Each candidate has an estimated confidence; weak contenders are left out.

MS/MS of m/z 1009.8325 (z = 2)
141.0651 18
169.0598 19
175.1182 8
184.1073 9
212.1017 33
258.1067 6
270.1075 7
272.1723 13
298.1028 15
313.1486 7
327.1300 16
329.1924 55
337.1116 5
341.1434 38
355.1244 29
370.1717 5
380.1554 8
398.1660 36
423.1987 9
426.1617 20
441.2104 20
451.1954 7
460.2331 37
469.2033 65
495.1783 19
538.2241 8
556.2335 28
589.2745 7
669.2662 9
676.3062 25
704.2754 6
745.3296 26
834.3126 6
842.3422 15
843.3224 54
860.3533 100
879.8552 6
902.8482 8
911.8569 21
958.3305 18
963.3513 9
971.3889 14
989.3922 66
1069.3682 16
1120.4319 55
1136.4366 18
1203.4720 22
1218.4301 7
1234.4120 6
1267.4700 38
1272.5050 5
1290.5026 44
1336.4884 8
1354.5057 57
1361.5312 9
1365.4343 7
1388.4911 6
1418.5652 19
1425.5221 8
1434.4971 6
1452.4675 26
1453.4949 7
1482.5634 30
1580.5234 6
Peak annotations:
| m/z | ion |
|---|---|
| 141.0651 | b2-H3PO4 |
| 175.1182 | y1 |
| 212.1017 | b3-H3PO4 |
| 258.1067 | internal AEG |
| 272.1723 | y2 |
| 329.1924 | y3 |
| 341.1434 | b4-H3PO4 |
| 398.1660 | b5-H3PO4 |
| 460.2331 | y4 |
| 469.2033 | b6-H3PO4 |
| 556.2335 | b7-H3PO4 |
| 589.2745 | y5 |
| 676.3062 | y6 |
| 745.3296 | y7-H3PO4 |
| 834.3126 | b9-H3PO4 |
| 860.3533 | y8-H3PO4 |
| 958.3305 | y8 |
| 963.3513 | b10-H3PO4 |
| 989.3922 | y9-H3PO4 |
| 1069.3682 | y9-H2O |
| 1136.4366 | y10-H3PO4 |
| 1234.4120 | y10 |
| 1267.4700 | y11-H3PO4 |
| 1354.5057 | y12-H3PO4 |
| 1365.4343 | y11 |
| 1388.4911 | y12-CH4SO |
| 1425.5221 | y13-H3PO4 |
| 1452.4675 | y12 |
| 1453.4949 | y12 iso1 |
| 1482.5634 | y14-H3PO4 |
| 1580.5234 | y14 |
Leading candidate: AS[+79.9663]AEGASMM[+15.9949]EDS[+79.9663]SEMGPR (confidence 75%); AS[+79.9663]AEGASM[+15.9949]MEDS[+79.9663]SEMGPR (confidence 25%)
Measured neutral mass: 2017.650 Da

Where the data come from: Taxon: Xenopus tropicalis. Conditions of this sample: material: whole embryo lysate, soluble fraction; genotype: mink1 crispant; treatment: Cas9 with mink1 sgRNA injection; time: stage 12. Instrument: LTQ Orbitrap Elite.